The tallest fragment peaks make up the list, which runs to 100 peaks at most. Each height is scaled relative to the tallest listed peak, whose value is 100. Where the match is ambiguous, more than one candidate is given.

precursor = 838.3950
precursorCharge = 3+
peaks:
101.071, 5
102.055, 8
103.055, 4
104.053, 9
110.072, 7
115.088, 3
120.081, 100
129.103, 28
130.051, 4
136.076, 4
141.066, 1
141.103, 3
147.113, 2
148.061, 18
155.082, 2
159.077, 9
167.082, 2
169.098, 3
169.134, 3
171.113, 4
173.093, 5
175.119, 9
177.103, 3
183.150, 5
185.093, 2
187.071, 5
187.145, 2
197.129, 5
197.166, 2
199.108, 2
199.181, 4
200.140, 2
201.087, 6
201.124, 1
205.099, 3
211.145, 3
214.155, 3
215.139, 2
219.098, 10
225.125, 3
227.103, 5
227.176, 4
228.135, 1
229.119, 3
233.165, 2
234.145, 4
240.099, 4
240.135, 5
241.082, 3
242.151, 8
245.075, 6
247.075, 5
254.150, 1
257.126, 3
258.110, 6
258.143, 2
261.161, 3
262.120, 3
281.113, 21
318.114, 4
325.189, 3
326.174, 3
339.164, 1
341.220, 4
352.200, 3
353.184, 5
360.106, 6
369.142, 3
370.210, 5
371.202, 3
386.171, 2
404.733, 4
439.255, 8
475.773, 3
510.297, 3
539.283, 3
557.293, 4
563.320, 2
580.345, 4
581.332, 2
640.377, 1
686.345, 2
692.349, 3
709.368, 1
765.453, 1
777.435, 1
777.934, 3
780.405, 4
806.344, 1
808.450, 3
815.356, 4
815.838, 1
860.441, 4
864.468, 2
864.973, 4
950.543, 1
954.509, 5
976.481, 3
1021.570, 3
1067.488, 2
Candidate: QLGAPLLDAAALQQEVDEDAMDAE
Confidence: 90%
Modified residues: none | Calculated mass: 2512.1639 Da | Mass error: -0.3 ppm | Backbone bonds with an ion: 6 of 23 | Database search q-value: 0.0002 | Order not shown by the fragments: Q1-L2, G3-A4, P5-L6, L7-A11, L12-D22
Annotation: 101.071 = a1; 102.055 = imm E; 104.053 = imm M; 130.051 = y1-H2O; 148.061 = y1; 201.087 = y2-H2O; 214.155 = a2; 219.098 = y2; 225.125 = b2-NH3; 242.151 = b2; 352.200 = b4-H2O; 353.184 = b4-NH3; 370.210 = b4; 563.320 = b6-NH3; 580.345 = b6; 1021.570 = b11

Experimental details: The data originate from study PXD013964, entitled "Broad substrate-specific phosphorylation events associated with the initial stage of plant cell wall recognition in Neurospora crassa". The sample was taken from Neurospora crassa. Conditions of this sample: strain: FGSC 2489; genotype: wild type; medium: Vogel's salts, pre-grown on 2% sucrose; treatment: D-galacturonic acid + L-rhamnose; dose: 1 mM each; time: 2 minute; extract: IMAC phosphopeptide enrichment. The peptides come from proteins digested with trypsin. The instrument used was Q Exactive.